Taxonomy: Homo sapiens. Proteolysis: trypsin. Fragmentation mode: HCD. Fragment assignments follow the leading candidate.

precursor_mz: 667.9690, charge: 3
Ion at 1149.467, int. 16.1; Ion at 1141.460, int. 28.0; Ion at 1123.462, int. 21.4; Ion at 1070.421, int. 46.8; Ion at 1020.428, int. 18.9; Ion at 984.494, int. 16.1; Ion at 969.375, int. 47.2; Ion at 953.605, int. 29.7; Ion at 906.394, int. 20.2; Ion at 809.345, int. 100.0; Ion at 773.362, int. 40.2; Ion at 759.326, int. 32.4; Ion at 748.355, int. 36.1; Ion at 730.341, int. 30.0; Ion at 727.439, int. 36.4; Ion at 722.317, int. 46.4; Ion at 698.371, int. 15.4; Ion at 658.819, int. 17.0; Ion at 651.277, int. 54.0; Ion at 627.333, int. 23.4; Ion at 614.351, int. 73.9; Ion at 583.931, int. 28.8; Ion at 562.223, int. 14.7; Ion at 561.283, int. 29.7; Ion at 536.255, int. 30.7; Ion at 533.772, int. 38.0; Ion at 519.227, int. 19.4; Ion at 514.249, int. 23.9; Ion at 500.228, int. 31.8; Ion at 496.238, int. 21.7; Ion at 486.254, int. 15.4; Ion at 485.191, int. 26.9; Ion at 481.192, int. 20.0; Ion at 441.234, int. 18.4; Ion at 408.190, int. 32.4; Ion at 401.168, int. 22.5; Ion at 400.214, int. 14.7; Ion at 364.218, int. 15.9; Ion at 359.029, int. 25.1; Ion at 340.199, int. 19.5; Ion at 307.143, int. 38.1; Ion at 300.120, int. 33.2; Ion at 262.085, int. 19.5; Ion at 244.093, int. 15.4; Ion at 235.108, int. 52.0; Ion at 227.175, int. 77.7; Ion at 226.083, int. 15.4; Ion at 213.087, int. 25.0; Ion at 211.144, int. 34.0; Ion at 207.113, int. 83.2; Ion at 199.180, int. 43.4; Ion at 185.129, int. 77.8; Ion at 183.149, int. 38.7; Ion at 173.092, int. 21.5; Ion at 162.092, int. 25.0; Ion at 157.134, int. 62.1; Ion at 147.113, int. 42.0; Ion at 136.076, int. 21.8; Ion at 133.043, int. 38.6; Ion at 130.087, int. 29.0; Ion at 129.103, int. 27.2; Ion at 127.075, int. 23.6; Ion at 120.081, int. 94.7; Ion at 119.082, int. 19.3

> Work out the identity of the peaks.
immonium F 120.081, y1-H2O 129.103, y1-NH3 130.087, immonium C(cam) 133.043, y1 147.113, internal LA-CO 157.134, internal AT 173.092, internal LA 185.129, internal LL-CO 199.180, a2 207.113, internal PD 213.087, internal LL 227.175, b2 235.108, internal DQ 244.093, internal TC(cam) 262.085, internal SPD 300.120, y2 307.143, internal PDST 401.168, y3 408.190, y8^2+ 485.191, internal PDSTL 514.249, y4-NH3 519.227, y4 536.255, y10-H2O^2+ 562.223, internal PDSTLL 627.333, y5 651.277, y6 722.317, b7-H2O 730.341, b7 748.355, y7 809.345, y8 969.375, y9 1070.421, y10-H2O 1123.462, y10 1141.460

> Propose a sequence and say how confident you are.
FSPDSTLLATC(cam)SADQTC(cam)K
Probability correct: 99%

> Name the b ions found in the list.
b2 and b7.

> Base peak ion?
Ion: y7. m/z: 809.345. Corresponds to the last 7 residues (SADQTCK), charge 1+.

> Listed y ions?
y1, y2, y3, y4, y5, y6, y7, y8, y9 and y10.